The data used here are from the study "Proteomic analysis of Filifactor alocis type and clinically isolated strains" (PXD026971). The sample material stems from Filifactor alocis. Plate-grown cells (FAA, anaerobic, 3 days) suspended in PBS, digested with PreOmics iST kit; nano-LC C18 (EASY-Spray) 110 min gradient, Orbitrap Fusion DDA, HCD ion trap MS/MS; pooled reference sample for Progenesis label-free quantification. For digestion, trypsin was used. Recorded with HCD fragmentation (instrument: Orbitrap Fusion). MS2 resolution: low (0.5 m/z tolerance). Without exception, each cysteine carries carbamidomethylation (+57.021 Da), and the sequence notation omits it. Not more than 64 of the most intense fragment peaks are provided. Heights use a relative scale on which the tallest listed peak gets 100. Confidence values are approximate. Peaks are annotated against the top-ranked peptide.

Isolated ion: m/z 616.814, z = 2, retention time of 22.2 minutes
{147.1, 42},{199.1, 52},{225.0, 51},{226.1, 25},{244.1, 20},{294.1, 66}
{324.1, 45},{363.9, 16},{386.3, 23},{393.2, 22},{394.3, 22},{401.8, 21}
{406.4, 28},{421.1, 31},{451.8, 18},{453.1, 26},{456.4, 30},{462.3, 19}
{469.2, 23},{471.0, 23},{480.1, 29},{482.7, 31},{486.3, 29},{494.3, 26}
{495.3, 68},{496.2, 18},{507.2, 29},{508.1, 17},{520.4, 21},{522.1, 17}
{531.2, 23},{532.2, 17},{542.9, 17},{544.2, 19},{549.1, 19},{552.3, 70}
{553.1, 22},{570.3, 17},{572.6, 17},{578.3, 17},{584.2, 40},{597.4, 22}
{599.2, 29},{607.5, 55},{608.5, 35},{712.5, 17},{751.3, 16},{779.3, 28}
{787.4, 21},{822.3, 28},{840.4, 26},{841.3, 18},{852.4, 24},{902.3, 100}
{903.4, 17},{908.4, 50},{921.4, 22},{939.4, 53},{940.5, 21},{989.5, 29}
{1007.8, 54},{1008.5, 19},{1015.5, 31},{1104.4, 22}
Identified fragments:
ion	m/z
y1+	147.1
y2+	294.1
y3+	393.2
y7+	751.3
y8+	852.4
y9+	989.5
y9++	495.3
b2+	244.1
b8+	840.4
b9+	939.4
b8-H2O+	822.3
b9-H2O+	921.4
prec-H2O++	607.5
b8+ isotope	841.3
b9+ isotope	940.5
ID: KDHTDGSVVFK
Chance of being right: 90%
Modifications: none; Theoretical neutral mass: 1231.6197 Da; Explained intensity: 27%; Backbone bonds with an ion: 6 of 10; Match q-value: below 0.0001; Protein: Copper amine oxidase domain protein (HMPREF0389_01545, D6GTV6); Protein positions: 227-237; Taxon: Filifactor alocis; Stretches of unproven order: K1-D2, D5-V8